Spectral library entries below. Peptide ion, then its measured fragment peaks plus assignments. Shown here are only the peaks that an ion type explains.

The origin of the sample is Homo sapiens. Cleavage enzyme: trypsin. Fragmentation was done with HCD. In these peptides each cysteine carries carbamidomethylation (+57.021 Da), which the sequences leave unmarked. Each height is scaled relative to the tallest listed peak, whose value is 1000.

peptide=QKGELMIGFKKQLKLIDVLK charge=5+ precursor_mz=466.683
120.081 [141][imm. F] 129.103 [597][y1-H2O]
130.087 [157][y1-NH3] 147.113 [236][y1]
240.135 [150][b2-NH3] 260.198 [115][y2]
359.266 [123][y3] 426.199 [233][b4-NH3]
474.296 [59][y4] 491.657 [134][y12+++]
510.665 [1000][y13+++] 538.303 [47][b5-H2O]
539.283 [572][b5-NH3] 548.361 [857][y14+++]
587.376 [136][y5] 592.039 [64][y15+++]
599.406 [60][y10++] 663.452 [119][y11++]
670.323 [136][b6-NH3] 700.465 [209][y6]
765.492 [323][y13++] 765.996 [334][y13++ isotope]
Conf.: good, 90%